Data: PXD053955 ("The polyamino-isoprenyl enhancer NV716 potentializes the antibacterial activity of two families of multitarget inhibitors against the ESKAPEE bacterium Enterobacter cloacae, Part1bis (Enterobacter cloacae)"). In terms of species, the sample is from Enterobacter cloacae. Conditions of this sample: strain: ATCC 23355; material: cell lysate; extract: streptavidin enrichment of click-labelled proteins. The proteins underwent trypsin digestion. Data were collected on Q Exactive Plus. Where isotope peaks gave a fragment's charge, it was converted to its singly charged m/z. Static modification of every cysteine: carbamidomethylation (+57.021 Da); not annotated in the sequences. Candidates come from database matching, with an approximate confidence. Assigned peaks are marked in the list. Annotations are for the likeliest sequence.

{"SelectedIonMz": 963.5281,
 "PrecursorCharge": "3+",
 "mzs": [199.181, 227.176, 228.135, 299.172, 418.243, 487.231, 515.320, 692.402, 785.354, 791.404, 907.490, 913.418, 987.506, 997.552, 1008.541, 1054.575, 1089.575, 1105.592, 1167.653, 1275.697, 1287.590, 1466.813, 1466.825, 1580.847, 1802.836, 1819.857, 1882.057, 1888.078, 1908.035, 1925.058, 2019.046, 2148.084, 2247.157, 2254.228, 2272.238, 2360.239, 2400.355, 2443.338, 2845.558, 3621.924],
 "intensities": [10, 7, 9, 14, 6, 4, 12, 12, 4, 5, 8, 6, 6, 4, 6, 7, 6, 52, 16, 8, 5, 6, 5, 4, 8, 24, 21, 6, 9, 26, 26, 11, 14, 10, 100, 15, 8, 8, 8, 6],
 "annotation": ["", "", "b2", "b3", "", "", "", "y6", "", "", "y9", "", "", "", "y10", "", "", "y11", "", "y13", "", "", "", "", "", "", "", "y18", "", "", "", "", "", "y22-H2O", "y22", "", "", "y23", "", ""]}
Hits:
1. INAFK[Carbamyl]PTADRPFVLGLPTGGTPLTAYK - 40%